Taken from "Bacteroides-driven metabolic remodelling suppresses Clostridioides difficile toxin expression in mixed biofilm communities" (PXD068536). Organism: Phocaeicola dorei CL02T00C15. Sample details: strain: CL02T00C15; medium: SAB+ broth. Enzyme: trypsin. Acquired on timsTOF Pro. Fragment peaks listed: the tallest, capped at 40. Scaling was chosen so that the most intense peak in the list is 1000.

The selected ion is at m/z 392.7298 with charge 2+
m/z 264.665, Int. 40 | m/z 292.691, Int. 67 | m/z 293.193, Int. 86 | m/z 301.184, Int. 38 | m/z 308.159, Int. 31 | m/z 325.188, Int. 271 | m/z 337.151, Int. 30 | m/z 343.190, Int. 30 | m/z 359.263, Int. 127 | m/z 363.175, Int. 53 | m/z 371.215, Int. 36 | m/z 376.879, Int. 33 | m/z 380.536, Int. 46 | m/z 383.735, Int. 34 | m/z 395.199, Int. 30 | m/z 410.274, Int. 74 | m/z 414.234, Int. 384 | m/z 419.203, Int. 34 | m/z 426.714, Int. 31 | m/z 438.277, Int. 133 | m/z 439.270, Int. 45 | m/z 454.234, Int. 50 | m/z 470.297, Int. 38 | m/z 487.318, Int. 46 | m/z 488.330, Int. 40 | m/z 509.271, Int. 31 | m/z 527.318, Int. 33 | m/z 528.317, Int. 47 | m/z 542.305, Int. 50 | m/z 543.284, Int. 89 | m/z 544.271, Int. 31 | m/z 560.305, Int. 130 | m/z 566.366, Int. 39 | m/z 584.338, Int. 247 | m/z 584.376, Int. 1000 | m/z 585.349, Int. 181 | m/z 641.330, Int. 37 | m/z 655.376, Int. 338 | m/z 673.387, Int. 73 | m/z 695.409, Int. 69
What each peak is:
m/z 292.691: y5²⁺
m/z 325.188: internal PQV
m/z 359.263: y3
m/z 470.297: y4-NH3
m/z 487.318: y4
m/z 584.376: y5
m/z 695.409: y6-H2O
Likeliest peptide: AEPQVIK [90%]
Elemental formula: C35H61N9O11; Monoisotopic mass: 783.4491 Da; Mass error: -5.1 ppm; Bonds covered: 3 of 6; From protein: Small ribosomal subunit protein bS6 (rpsF, A0A076IVA0); Location: 67-73; Measured neutral mass: 783.445 Da